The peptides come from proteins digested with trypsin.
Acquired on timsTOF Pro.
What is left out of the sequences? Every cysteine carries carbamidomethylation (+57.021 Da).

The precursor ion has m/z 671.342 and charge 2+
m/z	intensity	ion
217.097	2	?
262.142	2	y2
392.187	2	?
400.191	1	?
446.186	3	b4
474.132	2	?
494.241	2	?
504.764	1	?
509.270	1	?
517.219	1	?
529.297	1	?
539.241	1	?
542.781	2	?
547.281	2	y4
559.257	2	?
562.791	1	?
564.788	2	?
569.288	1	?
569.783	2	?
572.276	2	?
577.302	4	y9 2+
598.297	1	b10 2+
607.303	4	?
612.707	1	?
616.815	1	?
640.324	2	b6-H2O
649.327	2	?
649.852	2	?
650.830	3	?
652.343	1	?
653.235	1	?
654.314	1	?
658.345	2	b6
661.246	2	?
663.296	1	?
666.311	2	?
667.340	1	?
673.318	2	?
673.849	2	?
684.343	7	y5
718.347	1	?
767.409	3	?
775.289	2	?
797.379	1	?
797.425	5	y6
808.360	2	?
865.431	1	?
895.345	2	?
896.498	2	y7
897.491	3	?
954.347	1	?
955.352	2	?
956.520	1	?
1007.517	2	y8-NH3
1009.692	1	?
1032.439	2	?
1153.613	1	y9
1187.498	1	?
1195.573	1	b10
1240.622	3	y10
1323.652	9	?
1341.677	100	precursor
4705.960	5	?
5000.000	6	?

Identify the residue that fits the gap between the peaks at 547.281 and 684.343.
The spacing of 137.062 matches histidine (H), whose residue mass is 137.059.

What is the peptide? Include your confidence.
TSEQVIHREDK [firm, 99%]

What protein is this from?
Sperm-associated antigen 17 (XAT740_LOCUS19463, A0A814QPS9, Adineta ricciae), residues 1360 to 1370; it is shared, with other genes numbering 9.

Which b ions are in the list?
b4, b6 and b10.

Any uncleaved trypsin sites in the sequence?
1 missed: after R8.

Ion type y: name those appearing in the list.
y2, y4, y5, y6, y7, y9 and y10.